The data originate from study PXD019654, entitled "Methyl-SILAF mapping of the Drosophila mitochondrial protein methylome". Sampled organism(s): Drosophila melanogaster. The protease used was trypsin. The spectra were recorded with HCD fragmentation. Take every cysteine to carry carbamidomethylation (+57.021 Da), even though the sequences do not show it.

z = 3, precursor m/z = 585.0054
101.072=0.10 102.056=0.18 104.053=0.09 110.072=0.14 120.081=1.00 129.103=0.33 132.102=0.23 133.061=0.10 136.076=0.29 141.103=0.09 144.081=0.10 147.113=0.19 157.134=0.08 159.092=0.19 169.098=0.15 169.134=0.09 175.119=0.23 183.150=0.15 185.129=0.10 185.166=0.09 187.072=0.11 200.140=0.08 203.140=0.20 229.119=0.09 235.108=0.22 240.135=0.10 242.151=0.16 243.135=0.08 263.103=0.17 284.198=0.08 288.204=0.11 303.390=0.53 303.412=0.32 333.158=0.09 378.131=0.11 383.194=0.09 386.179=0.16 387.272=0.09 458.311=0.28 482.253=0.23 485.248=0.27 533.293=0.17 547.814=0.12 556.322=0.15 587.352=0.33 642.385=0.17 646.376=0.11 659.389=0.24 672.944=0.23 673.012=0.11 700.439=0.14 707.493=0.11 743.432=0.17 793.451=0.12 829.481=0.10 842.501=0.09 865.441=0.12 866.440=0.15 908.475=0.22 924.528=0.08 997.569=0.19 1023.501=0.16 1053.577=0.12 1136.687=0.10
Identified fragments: 175.119 is y1, 288.204 is y2, 387.272 is y3, 458.311 is y4, 587.352 is y5, 700.439 is y6, 829.481 is y7, 997.569 is y9, 547.814 is y10²⁺, 659.389 is b6, 924.528 is b9, 1053.577 is b10, 284.198 is internal-AVL, 333.158 is internal-GFQ, 101.072 is imm Q, 102.056 is imm E, 120.081 is imm F
Peptide call: VKGFQVPPAELEAVLR
ID confidence: 99%
Mods: none | Calculated monoisotopic mass: 1751.9934 Da | Precursor error: +0.6 ppm | Bond coverage: 9 of 15 | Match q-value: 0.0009 | Protein: Luciferin 4-monooxygenase (pdgy, Q9VXZ8) | Organism: Drosophila melanogaster | Observed mass: 1751.994 Da | Residues whose order the peaks leave open: V1-V6, P8-A9
Looks chimeric with: FDDFLDLASK [z=2] - 147.113 is y1, 263.103 is b2, 378.131 is b3, 533.293 is y5, 646.376 is y6, 793.451 is y7, 908.475 is y8, 1023.501 is y9